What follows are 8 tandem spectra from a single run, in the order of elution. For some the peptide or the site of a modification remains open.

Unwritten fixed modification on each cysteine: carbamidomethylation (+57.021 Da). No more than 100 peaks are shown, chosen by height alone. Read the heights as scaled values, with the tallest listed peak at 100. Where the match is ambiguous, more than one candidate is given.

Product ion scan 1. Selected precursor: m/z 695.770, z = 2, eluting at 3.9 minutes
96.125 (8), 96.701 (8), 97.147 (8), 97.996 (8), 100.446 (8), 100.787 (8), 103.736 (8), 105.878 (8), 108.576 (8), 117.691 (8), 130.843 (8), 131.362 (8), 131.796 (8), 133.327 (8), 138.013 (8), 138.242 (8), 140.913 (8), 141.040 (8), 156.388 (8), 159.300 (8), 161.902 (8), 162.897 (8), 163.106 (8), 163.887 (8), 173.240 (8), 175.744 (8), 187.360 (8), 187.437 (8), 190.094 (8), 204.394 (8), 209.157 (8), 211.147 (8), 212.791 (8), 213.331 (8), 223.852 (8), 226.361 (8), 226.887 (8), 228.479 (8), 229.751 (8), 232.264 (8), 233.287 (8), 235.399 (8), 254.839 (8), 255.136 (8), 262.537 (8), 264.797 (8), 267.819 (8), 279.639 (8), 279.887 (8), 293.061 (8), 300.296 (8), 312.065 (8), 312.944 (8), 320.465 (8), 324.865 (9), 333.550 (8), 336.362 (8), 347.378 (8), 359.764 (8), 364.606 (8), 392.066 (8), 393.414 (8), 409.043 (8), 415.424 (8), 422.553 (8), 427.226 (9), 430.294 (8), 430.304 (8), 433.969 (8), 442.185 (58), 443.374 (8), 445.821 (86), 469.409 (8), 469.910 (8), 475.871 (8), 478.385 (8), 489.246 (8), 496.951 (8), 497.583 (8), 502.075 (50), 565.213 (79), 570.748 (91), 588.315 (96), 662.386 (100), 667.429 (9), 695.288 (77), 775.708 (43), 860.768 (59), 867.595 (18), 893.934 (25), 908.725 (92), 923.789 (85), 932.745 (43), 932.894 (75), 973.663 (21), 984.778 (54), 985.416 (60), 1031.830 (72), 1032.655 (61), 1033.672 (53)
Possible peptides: unidentified
Neutral mass: 1389.525 Da

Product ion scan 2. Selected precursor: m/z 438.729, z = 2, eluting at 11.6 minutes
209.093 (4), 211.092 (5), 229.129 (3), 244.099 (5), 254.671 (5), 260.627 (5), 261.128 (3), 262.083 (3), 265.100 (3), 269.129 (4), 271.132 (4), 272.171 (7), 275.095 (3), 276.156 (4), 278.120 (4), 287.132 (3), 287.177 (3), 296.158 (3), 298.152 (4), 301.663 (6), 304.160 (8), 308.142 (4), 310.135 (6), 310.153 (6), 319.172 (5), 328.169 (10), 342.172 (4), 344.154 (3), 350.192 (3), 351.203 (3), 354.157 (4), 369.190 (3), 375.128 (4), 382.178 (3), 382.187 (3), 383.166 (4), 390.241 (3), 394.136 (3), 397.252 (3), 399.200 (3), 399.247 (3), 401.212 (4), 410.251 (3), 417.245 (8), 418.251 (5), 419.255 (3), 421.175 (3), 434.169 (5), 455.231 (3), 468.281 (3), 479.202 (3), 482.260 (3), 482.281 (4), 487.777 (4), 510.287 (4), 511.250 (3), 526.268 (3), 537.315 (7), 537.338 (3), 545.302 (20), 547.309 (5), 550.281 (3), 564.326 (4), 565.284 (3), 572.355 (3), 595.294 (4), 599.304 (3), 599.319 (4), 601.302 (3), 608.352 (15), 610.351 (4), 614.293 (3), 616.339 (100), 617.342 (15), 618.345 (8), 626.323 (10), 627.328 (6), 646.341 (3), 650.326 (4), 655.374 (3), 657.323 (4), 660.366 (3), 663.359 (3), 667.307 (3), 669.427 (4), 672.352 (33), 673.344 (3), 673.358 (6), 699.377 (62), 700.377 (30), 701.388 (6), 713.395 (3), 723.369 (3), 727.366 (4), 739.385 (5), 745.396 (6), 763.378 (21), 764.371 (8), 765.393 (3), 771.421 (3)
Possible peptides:
#1 IM[Oxidation]AQIER 0.80
Neutral mass: 875.443 Da
Fragment annotation: 304.16 = y2; 417.25 = y3; 545.30 = y4; 616.34 = y5; 763.38 = y6; 382.19 = y6²⁺; 287.13 = y2-NH3; 599.32 = y5-NH3; 699.38 = y6-CH4SO; 350.19 = y6-CH4SO²⁺; 617.34 = y5 isotope; 618.35 = y5 2nd isotope; 700.38 = y6-CH4SO isotope

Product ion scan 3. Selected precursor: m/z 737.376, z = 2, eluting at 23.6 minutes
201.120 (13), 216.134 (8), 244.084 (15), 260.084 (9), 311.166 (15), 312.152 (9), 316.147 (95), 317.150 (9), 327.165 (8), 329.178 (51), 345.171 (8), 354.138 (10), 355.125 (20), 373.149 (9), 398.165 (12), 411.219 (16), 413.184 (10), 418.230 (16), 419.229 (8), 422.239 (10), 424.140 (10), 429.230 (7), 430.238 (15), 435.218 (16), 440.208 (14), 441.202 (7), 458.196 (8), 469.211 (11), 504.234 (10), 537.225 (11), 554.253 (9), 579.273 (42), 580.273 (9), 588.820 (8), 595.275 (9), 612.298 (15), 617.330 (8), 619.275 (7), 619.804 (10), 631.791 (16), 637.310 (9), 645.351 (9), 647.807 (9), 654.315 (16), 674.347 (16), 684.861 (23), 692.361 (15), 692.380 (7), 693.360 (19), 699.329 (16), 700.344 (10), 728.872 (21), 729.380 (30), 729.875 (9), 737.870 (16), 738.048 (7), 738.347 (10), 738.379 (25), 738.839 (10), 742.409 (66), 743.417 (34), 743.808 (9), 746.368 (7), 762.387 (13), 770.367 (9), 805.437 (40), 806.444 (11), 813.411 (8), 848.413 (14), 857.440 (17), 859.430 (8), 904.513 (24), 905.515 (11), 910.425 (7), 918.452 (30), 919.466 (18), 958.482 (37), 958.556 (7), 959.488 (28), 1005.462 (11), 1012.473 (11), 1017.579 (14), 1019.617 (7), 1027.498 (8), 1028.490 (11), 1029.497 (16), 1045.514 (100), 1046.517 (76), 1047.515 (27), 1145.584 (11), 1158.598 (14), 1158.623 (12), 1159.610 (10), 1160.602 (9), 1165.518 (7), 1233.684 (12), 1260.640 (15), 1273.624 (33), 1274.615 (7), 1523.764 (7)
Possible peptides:
#1 QSLVQATEENLNK 0.70
Neutral mass: 1472.737 Da
Fragment annotation: 617.33 = y5; 746.37 = y6; 918.45 = y8; 1145.58 = y10; 329.18 = b3; 857.44 = b8; 1028.49 = y9-H2O; 1029.50 = y9-NH3; 311.17 = b3-H2O; 312.15 = b3-NH3; 411.22 = b4-NH3; 728.87 = p-NH3²⁺; 729.38 = p-NH3²⁺ isotope; 729.88 = p-NH3²⁺ 2nd isotope

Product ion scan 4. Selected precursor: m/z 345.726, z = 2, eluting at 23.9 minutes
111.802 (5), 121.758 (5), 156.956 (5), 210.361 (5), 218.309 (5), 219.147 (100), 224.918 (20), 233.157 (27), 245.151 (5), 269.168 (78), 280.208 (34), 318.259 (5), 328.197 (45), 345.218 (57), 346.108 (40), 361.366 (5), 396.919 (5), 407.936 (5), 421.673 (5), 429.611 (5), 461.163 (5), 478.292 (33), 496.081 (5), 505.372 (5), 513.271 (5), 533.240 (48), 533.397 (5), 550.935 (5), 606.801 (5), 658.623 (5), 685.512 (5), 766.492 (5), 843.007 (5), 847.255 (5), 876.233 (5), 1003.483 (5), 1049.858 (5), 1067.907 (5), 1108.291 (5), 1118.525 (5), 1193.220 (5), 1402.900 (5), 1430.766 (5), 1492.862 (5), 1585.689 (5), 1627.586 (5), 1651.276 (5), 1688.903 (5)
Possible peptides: none found
Neutral mass: 689.437 Da

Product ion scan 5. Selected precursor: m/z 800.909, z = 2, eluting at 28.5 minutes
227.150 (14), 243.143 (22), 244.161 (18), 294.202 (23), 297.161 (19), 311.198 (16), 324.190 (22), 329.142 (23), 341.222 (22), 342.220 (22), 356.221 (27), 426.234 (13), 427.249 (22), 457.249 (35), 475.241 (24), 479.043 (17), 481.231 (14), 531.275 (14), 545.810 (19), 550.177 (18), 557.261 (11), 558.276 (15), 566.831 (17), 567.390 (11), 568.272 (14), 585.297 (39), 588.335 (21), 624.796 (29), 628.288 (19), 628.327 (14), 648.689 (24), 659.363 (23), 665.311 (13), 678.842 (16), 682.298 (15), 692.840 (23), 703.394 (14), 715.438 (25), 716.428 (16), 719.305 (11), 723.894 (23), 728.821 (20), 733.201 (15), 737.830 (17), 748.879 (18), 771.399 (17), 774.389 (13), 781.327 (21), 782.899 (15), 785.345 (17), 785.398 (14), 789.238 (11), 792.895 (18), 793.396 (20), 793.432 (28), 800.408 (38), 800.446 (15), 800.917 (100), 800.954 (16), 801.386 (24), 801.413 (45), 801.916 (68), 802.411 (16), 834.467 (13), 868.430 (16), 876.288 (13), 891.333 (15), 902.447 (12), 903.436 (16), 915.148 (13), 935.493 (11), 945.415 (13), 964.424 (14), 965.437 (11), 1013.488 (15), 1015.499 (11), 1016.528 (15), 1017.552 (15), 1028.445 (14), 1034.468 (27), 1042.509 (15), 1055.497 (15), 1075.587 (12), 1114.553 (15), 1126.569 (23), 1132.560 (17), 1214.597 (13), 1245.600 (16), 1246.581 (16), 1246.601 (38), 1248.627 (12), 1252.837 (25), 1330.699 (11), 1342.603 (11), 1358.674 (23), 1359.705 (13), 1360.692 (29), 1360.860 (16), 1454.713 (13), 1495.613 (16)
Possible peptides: no confident match
Neutral mass: 1599.803 Da

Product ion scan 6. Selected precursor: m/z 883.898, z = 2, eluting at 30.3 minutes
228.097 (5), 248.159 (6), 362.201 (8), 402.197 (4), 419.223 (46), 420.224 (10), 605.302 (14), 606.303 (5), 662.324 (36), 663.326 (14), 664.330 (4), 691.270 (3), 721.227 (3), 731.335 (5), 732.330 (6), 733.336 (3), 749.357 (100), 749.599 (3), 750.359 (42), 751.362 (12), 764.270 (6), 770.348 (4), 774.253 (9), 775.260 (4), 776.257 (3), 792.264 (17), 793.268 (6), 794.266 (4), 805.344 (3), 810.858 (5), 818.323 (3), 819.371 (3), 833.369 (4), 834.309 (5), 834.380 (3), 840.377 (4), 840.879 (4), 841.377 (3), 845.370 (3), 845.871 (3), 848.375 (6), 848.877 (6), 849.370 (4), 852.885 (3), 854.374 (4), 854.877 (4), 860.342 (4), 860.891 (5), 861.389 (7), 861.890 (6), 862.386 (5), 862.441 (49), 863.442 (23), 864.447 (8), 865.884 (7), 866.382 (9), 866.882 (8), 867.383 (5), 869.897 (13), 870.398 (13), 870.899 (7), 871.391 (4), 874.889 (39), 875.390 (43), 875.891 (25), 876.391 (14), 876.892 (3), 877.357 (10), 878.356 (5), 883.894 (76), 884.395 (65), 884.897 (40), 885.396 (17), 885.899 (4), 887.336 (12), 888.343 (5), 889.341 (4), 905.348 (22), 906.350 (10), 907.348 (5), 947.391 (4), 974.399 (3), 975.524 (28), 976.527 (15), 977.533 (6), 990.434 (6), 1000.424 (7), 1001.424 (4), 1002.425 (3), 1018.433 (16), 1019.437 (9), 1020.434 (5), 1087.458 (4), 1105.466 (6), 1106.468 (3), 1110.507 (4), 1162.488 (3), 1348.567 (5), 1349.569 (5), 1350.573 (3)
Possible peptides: no reliable match
Neutral mass: 1765.781 Da

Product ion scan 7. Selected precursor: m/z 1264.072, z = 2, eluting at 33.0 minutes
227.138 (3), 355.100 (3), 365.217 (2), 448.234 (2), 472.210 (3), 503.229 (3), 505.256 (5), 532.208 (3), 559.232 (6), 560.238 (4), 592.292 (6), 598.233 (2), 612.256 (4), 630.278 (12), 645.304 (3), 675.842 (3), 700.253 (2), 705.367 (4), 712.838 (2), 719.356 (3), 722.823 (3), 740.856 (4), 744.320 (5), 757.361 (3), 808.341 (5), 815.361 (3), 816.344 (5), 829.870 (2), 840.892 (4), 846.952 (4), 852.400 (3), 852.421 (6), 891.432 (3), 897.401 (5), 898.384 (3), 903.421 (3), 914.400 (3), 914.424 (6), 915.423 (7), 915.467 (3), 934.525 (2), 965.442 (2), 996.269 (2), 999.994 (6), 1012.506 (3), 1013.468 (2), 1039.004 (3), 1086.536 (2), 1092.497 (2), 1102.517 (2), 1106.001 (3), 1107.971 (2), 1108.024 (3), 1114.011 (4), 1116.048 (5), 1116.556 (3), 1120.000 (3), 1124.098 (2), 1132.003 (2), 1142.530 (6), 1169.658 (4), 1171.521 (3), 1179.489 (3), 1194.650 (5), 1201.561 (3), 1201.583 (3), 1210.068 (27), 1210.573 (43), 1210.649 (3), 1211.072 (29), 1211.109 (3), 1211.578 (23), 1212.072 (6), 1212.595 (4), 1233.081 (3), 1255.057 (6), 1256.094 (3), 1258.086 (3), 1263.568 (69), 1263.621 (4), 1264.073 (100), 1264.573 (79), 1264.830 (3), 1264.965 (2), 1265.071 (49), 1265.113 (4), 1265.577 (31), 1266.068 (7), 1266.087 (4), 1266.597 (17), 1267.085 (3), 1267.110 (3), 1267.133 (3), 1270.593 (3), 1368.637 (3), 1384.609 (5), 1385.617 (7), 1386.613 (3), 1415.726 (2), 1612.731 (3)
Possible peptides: none found
Neutral mass: 2526.129 Da

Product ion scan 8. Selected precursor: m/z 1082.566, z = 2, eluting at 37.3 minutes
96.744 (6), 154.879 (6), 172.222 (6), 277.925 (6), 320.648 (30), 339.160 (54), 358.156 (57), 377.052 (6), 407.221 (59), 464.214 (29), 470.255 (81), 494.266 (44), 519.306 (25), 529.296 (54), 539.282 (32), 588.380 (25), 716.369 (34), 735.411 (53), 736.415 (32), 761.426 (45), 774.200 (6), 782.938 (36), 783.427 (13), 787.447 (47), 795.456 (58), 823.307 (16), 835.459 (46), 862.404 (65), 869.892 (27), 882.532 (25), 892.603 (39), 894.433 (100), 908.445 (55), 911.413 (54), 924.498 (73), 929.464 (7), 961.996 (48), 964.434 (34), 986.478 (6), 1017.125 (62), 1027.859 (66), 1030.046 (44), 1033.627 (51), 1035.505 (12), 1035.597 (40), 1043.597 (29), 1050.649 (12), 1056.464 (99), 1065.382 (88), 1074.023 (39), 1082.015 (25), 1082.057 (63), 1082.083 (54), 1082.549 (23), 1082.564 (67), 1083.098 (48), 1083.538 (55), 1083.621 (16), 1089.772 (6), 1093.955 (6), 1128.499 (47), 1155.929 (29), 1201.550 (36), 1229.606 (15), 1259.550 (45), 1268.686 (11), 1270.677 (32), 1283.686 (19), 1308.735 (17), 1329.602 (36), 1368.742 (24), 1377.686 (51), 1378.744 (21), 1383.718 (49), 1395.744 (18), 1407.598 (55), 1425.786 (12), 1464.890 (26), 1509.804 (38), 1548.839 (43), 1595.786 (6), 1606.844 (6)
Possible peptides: no reliable match
Neutral mass: 2163.117 Da

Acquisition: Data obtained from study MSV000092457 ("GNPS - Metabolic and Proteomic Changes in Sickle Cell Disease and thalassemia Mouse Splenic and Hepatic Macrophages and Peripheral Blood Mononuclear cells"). The sample was prepared from Mus musculus. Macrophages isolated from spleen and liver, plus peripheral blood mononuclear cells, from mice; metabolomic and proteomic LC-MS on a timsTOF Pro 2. Recorded for this sample: material: spleen macrophages; health: beta-thalassemia; genotype: Hbbth3/+ (heterozygous beta1/beta2 globin deletion). Digestion enzyme: trypsin. MS used: timsTOF Pro 2.